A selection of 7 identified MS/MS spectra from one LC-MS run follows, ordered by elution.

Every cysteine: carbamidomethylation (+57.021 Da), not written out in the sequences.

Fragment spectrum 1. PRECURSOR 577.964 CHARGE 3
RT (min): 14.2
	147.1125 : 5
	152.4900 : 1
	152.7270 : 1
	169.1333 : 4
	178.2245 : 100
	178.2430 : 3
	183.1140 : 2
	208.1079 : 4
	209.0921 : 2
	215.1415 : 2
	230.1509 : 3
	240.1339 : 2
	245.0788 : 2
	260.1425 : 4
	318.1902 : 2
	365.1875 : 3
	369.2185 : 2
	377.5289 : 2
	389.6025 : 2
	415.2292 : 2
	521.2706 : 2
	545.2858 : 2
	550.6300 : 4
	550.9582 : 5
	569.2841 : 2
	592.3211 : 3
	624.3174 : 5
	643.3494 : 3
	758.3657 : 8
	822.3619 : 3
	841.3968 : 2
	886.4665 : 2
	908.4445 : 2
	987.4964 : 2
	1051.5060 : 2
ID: QPMKPVTKDEVNAM(+15.99)K - 90%
Chemical formula: C73H126N20O24S2; Share of listed intensity explained: 23%; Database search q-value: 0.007; Precursor neutral mass: 1730.870 Da
Fragment assignments:
y1: 147.1125
y3: 365.1875
y7: 822.3619
y9: 1051.5060
y11 2+: 624.3174
y2-CH4SO: 230.1509
y4-CH4SO: 415.2292
y7-CH4SO: 758.3657
y8-CH4SO: 886.4665
y11-CH4SO 2+: 592.3211
b2-H2O: 208.1079
b2-NH3: 209.0921
b10-NH3 2+: 569.2841

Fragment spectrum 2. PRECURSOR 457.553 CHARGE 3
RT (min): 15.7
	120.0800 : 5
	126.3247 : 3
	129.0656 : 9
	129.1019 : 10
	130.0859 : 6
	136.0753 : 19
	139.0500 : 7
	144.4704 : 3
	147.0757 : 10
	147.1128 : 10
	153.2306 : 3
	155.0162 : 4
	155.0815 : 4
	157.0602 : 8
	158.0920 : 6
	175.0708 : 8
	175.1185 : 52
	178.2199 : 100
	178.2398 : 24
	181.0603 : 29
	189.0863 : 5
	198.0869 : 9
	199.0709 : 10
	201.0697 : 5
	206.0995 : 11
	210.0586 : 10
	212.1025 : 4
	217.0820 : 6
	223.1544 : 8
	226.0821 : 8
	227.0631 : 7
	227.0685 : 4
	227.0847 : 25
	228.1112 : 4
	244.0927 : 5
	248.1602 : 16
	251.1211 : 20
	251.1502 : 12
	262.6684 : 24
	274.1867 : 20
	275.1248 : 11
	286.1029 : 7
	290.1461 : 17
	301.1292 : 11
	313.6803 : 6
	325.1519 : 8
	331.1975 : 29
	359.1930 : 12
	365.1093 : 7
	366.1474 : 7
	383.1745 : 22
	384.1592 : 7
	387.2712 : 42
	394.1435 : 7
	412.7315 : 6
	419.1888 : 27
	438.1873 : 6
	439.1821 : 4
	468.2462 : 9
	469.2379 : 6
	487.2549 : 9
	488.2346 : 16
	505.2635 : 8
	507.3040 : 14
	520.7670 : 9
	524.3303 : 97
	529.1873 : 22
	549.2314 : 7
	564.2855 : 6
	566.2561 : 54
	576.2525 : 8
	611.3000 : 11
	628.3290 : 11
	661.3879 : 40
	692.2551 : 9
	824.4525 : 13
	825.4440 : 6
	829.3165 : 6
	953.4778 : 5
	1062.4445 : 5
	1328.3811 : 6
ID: QDSSEYHHLVR - 99%
Chemical formula: C58H87N19O20; Share of listed intensity explained: 39%; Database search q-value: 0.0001; Precursor neutral mass: 1369.637 Da
Fragment assignments:
y1: 175.1185
y2: 274.1867
y3: 387.2712
y4: 524.3303
y4 2+: 262.6684
y5: 661.3879
y5 2+: 331.1975
y6: 824.4525
y6 2+: 412.7315
y8 2+: 520.7670
y9 2+: 564.2855
b2: 244.0927
b9 2+: 549.2314
y1-NH3: 158.0920
y4-NH3: 507.3040
y7-H2O 2+: 468.2462
b2-H2O: 226.0821
b2-NH3: 227.0685
b5-H2O: 529.1873
b6-H2O: 692.2551
b7-H2O: 829.3165
internal YHH: 438.1873
Y immonium: 136.0753

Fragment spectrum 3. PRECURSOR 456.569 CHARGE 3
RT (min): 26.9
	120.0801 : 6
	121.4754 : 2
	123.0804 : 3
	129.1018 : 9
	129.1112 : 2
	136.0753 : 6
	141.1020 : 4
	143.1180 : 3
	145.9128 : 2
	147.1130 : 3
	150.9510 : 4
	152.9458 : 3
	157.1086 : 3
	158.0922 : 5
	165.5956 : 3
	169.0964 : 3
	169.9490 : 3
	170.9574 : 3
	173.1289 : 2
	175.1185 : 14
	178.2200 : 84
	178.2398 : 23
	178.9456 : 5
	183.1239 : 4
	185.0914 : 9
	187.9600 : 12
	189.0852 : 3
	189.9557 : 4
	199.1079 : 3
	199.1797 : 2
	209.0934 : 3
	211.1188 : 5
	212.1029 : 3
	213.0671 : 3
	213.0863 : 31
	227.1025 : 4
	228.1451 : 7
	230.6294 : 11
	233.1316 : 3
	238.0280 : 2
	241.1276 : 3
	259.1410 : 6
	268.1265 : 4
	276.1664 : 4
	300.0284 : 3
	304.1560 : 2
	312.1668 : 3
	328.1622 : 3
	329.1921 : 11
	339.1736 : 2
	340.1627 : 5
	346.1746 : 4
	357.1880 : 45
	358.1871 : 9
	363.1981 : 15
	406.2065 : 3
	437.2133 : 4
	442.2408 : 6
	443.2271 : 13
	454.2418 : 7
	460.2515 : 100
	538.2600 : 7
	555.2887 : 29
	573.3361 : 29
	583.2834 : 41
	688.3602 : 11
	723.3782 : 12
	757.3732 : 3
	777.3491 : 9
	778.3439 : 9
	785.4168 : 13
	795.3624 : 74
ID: RAEPEPDIPSTR - 99%
Chemical formula: C57H94N18O21; Share of listed intensity explained: 69%; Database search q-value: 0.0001; Precursor neutral mass: 1366.685 Da
Fragment assignments:
y1: 175.1185
y2: 276.1664
y3: 363.1981
y4: 460.2515
y4 2+: 230.6294
y5: 573.3361
y6: 688.3602
y7: 785.4168
b2: 228.1451
b3: 357.1880
b4: 454.2418
b5: 583.2834
b7: 795.3624
y1-H2O: 157.1086
y1-NH3: 158.0922
y2-NH3: 259.1410
y3-NH3: 346.1746
y4-H2O: 442.2408
y4-NH3: 443.2271
b2-NH3: 211.1188
b3-H2O: 339.1736
b3-NH3: 340.1627
b4-NH3: 437.2133
b7-H2O: 777.3491
b7-NH3: 778.3439
b10-NH3 2+: 538.2600
a1: 129.1112
a3: 329.1921
a5: 555.2887
internal PS: 185.0914
internal ST: 189.0852
internal EP-CO: 199.1079
internal EP-H2O: 209.0934
internal PD: 213.0863
internal EP: 227.1025

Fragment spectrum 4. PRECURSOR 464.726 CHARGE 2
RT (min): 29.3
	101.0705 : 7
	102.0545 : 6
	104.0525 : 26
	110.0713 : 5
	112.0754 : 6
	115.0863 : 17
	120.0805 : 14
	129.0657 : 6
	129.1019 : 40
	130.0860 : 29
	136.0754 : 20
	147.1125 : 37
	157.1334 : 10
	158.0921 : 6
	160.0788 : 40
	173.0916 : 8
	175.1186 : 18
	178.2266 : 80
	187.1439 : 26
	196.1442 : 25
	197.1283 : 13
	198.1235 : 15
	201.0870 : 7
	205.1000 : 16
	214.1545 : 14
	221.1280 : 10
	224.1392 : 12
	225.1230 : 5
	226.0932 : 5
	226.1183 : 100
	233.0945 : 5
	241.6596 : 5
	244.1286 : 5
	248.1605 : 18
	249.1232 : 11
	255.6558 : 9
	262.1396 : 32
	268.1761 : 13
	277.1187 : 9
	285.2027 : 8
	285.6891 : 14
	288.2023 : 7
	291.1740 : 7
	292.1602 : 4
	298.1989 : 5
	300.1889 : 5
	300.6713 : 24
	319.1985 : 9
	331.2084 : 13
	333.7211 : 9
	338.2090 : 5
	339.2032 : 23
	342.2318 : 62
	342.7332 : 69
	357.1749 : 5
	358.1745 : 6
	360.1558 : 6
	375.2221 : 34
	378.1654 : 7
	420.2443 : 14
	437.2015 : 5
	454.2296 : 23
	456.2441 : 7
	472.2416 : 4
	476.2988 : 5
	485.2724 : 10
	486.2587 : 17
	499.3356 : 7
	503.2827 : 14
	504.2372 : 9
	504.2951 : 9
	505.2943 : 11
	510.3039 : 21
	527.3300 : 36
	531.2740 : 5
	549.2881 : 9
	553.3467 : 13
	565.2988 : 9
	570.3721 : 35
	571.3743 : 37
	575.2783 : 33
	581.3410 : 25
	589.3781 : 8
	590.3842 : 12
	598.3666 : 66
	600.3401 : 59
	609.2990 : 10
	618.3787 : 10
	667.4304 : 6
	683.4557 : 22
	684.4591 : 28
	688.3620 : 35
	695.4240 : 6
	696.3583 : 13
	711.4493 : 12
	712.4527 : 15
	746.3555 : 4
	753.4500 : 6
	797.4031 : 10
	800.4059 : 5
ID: MTFETATK - 90%
Chemical formula: C40H65N9O14S; Share of listed intensity explained: 15%; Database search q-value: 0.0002; Precursor neutral mass: 927.437 Da
Fragment assignments:
y1: 147.1125
y2: 248.1605
y3: 319.1985
y4: 420.2443
y5: 549.2881
y6: 696.3583
y7: 797.4031
b2: 233.0945
y1-H2O: 129.1019
y1-NH3: 130.0860
y5-H2O: 531.2740
a2: 205.1000
E immonium: 102.0545
M immonium: 104.0525
F immonium: 120.0805

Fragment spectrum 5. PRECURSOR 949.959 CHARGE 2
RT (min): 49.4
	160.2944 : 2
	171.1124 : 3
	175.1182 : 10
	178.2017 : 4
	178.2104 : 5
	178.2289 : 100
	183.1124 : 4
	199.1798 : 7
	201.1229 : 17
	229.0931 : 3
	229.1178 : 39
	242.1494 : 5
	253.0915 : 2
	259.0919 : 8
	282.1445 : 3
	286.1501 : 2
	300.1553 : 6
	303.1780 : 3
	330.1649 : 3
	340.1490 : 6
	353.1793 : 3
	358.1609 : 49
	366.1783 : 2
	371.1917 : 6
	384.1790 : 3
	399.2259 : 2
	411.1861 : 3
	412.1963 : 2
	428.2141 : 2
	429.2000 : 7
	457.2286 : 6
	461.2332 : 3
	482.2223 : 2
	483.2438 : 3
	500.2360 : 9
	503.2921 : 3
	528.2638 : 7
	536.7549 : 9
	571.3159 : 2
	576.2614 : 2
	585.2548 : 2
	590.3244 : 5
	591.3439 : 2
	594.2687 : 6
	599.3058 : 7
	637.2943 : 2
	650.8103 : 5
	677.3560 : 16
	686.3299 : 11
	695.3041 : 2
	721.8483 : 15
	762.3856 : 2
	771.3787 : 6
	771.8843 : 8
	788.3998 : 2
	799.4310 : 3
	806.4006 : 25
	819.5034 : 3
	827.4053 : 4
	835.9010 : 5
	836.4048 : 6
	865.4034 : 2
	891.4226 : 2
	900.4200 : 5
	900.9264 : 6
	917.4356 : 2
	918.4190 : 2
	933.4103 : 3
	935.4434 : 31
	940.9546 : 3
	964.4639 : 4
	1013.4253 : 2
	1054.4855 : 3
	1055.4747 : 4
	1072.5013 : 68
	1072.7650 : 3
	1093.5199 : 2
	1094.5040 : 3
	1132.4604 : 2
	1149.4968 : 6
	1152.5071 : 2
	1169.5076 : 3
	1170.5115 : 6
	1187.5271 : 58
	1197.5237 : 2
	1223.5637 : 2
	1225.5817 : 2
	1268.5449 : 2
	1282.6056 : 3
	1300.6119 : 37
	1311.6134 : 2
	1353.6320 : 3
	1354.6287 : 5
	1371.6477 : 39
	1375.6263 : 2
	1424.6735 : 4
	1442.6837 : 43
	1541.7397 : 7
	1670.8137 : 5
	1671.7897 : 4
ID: VEEVAALDHEESSSLQR - 99%
Chemical formula: C78H127N23O32; Share of listed intensity explained: 76%; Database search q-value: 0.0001; Precursor neutral mass: 1897.903 Da
Fragment assignments:
y1: 175.1182
y2: 303.1780
y4: 503.2921
y5: 590.3244
y6: 677.3560
y7: 806.4006
y8: 935.4434
y9: 1072.5013
y9 2+: 536.7549
y10: 1187.5271
y10 2+: 594.2687
y11: 1300.6119
y11 2+: 650.8103
y12: 1371.6477
y12 2+: 686.3299
y13: 1442.6837
y13 2+: 721.8483
y14: 1541.7397
y14 2+: 771.3787
y15: 1670.8137
y15 2+: 835.9010
y16 2+: 900.4200
b2: 229.1178
b3: 358.1609
b4: 457.2286
b5: 528.2638
b6: 599.3058
b8: 827.4053
b9: 964.4639
b10: 1093.5199
y2-NH3: 286.1501
y8-H2O: 917.4356
y8-NH3: 918.4190
y9-H2O: 1054.4855
y9-NH3: 1055.4747
y10-H2O: 1169.5076
y10-NH3: 1170.5115
y10-H2O 2+: 585.2548
y11-H2O: 1282.6056
y12-H2O: 1353.6320
y12-NH3: 1354.6287
y13-H2O: 1424.6735
y14-H2O 2+: 762.3856
y16-H2O 2+: 891.4226
b3-H2O: 340.1490
a2: 201.1229
a3: 330.1649
precursor-H2O 2+: 940.9546
internal VA: 171.1124
internal LQ: 242.1494
internal DH: 253.0915
internal EE: 259.0919
internal EVA-H2O: 282.1445
internal EVA: 300.1553
internal LDH: 366.1783
internal EVAA: 371.1917
internal EEVA: 429.2000
y14 2+ M+1: 771.8843
y15 2+ M+1: 836.4048
y16 2+ M+1: 900.9264

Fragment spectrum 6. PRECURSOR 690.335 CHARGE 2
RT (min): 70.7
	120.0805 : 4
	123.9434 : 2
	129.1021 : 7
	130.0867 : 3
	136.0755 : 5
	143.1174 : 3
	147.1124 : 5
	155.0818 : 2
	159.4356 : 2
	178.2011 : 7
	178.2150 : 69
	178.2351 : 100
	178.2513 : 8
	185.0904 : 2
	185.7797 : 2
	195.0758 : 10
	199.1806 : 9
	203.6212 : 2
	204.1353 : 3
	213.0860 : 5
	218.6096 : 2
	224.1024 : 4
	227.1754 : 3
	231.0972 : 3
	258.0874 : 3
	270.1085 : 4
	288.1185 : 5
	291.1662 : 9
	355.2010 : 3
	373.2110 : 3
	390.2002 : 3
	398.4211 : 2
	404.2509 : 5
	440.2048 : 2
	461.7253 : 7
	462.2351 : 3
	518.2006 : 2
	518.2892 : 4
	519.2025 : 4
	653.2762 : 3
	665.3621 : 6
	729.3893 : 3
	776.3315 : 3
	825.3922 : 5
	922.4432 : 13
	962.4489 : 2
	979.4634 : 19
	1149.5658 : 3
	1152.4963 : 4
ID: ETGLGPCFNISGK - 99%
Chemical formula: C59H94N16O20S; Share of listed intensity explained: 30%; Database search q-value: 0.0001; Precursor neutral mass: 1378.655 Da
Fragment assignments:
y1: 147.1124
y2: 204.1353
y3: 291.1662
y4: 404.2509
y5: 518.2892
y6: 665.3621
y7: 825.3922
y8: 922.4432
y8 2+: 461.7253
y9: 979.4634
y11: 1149.5658
b2: 231.0972
b3: 288.1185
y1-H2O: 129.1021
y1-NH3: 130.0867
b2-H2O: 213.0860
b3-H2O: 270.1085
internal FNIS: 462.2351
internal PCFN: 519.2025
F immonium: 120.0805

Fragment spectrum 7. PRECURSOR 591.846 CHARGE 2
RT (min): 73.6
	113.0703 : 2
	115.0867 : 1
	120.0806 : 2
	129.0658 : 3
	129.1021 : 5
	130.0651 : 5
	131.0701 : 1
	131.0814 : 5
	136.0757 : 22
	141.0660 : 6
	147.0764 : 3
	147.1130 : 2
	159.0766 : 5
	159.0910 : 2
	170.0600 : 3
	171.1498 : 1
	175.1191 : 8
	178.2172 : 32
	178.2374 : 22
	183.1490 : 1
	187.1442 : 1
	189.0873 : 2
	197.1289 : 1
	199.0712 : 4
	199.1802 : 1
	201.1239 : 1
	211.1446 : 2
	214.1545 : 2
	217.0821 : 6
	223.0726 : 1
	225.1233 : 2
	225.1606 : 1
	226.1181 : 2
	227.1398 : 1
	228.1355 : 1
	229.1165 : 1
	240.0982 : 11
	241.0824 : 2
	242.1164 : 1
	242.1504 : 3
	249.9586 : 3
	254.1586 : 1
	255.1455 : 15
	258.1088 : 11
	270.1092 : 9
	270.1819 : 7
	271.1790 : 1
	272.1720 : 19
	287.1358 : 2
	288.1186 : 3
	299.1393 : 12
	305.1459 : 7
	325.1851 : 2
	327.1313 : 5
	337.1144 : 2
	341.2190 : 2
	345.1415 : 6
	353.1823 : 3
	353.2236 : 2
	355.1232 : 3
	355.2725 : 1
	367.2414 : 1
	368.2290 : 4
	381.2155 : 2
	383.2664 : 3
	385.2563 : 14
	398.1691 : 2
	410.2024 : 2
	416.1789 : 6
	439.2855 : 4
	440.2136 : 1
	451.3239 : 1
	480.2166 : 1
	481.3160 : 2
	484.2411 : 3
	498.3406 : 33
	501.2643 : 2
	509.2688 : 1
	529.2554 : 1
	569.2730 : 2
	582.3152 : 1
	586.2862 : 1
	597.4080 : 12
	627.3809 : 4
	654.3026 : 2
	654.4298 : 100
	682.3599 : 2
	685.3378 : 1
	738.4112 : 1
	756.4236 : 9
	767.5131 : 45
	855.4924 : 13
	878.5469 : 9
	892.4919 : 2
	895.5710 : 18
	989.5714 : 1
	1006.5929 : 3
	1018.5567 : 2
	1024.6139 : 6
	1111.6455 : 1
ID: ASEQLGVILPR - 99%
Chemical formula: C52H91N15O16; Share of listed intensity explained: 63%; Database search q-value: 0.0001; Precursor neutral mass: 1181.677 Da
Fragment assignments:
y1: 175.1191
y2: 272.1720
y3: 385.2563
y4: 498.3406
y5: 597.4080
y6: 654.4298
y7: 767.5131
y8: 895.5710
y9: 1024.6139
y10: 1111.6455
b2: 159.0766
b3: 288.1186
b4: 416.1789
b6: 586.2862
y2-NH3: 255.1455
y3-NH3: 368.2290
y4-NH3: 481.3160
y8-NH3: 878.5469
b2-H2O: 141.0660
b3-H2O: 270.1092
b4-H2O: 398.1691
a2: 131.0814
internal LP-CO: 183.1490
internal SE-CO: 189.0873
internal SE-H2O: 199.0712
internal LP: 211.1446
internal QL-CO: 214.1545
internal SE: 217.0821
internal EQ-H2O: 240.0982
internal QL: 242.1504
internal EQ: 258.1088
internal LGV: 270.1819
internal SEQ-H2O: 327.1313
internal SEQ: 345.1415
internal LGVI: 383.2664

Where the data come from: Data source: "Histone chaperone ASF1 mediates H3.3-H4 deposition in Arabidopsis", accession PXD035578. The sample originates from Arabidopsis thaliana. Co-immunoprecipitation of epitope-tagged ASF1 from young inflorescences; urea digestion with Lys-C and trypsin; C18 desalting; 140 min nano-LC gradient on an in-house ReproSil C18 column; Orbitrap Fusion/Lumos MS/MS. Conditions of this sample: strain: Col-0; method: IP-MS, 140 min gradient, Orbitrap. Proteolysis: trypsin. Method used for fragmentation: HCD.